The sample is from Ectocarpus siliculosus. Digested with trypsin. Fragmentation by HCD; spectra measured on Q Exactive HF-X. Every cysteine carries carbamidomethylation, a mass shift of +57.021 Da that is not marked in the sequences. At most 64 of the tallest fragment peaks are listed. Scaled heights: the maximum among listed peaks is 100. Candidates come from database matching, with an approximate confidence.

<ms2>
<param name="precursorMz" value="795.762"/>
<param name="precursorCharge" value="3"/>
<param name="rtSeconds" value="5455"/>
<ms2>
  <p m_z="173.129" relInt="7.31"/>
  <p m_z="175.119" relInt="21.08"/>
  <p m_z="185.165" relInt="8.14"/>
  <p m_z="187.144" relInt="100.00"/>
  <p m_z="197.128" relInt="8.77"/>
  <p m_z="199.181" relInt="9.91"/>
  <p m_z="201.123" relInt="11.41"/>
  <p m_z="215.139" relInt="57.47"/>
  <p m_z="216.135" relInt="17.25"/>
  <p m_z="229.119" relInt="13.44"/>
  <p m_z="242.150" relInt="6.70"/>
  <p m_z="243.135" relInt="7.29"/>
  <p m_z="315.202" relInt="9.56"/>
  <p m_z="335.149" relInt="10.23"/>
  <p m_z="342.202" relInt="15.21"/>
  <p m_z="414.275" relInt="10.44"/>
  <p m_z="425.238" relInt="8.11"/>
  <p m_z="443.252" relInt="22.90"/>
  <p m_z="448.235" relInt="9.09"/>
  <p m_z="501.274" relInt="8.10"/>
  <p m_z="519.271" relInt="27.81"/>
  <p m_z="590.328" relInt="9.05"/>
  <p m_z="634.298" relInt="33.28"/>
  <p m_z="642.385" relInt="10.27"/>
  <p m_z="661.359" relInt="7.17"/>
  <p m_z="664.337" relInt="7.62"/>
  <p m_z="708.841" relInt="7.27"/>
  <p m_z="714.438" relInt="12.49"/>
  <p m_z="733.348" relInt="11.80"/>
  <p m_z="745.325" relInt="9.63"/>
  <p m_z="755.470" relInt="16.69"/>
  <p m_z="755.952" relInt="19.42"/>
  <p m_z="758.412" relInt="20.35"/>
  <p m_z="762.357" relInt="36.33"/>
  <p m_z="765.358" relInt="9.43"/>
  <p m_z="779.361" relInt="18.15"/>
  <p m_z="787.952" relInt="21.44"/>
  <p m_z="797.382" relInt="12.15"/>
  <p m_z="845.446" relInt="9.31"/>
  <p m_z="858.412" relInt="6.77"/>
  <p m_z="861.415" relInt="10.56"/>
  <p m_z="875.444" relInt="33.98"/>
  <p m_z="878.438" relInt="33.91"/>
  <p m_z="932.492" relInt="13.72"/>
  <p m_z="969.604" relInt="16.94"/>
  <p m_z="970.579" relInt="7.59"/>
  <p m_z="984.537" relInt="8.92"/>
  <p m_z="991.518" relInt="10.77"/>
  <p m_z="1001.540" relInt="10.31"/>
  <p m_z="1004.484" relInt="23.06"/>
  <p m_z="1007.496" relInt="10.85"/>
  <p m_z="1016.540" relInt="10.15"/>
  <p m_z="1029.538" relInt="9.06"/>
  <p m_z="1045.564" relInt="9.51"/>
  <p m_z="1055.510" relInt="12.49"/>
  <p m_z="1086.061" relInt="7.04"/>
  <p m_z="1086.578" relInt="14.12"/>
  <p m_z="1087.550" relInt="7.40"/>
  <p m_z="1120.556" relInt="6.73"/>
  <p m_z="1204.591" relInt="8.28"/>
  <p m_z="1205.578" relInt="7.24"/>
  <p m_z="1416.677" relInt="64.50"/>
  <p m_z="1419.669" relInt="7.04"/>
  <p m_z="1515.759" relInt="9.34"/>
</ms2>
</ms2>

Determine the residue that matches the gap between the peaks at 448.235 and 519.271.
Delta = 71.036; match: alanine (A) (residue mass 71.037).

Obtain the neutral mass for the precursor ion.
Result 2384.264 Da; calc: (m/z − 1.00728) × 3.

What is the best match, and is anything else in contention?
TIIDIVSKVPDSLELQDALCR (confidence 99%)

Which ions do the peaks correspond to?
173.129 internal SL-CO; 175.119 y(1); 187.144 a(2); 197.128 b(2)-H2O; 201.123 internal SL; 215.139 b(2); 216.135 internal SK; 229.119 internal ID; 242.150 internal LQ; 243.135 internal LE; 315.202 internal VSK; 335.149 y(2); 342.202 internal IID; 425.238 b(4)-H2O; 443.252 b(4); 448.235 y(3); 519.271 y(4); 634.298 y(5); 708.841 y(12)^2; 745.325 y(6)-NH3; 762.357 y(6); 858.412 y(7)-NH3; 875.444 y(7); 969.604 b(9); 1004.484 y(8); 1029.538 y(18)^2; 1086.061 y(19)^2; 1204.591 y(10); 1416.677 y(12); 1515.759 y(13)